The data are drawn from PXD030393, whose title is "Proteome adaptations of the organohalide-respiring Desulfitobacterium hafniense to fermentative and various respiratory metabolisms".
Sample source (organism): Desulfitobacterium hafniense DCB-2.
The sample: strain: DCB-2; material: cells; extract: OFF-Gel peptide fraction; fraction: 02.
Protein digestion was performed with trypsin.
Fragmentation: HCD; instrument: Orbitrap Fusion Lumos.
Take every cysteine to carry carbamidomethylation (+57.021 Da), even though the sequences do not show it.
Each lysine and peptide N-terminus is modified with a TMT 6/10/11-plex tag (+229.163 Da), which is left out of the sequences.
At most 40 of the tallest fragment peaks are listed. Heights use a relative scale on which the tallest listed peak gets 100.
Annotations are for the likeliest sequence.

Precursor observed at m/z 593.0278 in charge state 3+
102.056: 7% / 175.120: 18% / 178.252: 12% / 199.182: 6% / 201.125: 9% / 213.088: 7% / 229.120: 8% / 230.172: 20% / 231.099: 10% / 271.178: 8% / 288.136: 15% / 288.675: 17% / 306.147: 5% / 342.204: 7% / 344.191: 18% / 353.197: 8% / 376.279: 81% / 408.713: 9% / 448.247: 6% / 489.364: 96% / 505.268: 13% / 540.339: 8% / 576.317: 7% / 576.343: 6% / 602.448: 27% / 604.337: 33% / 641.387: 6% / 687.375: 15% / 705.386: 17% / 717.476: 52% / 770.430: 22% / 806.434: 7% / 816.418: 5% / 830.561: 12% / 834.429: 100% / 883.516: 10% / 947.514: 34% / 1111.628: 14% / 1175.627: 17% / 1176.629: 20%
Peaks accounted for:
  102.056 imm(E)
  201.125 int(VT)
  213.088 int(TE-H2O)
  229.120 int(LD)
  230.172 intact tag
  231.099 int(TE)
  342.204 int(LLD)
  376.279 y1
  448.247 b2
  489.364 y2
  505.268 b3
  540.339 b4-CH4SO
  576.343 a4
  602.448 y3
  604.337 b4
  641.387 b5-CH4SO
  687.375 b5-H2O
  705.386 b5
  717.476 y4
  770.430 b6-CH4SO
  806.434 a6
  816.418 b6-H2O
  830.561 y5
  834.429 b6
  883.516 b7-CH4SO
  947.514 b7
  1111.628 b9-CH4SO
  1175.627 b9
  1176.629 b9 iso1
Potential peptides:
#1 AM[Oxidation]GVTELLDILK [firm, 99%]
PTMs: oxidation on M2; Theoretical neutral mass: 1776.0473 Da; Intensity explained: 84%; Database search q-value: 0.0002; Protein match: ABC transporter related (Dhaf_4558, B8FWR1); Position in protein: 113-124; Taxon: Desulfitobacterium hafniense; Neutral mass: 1776.062 Da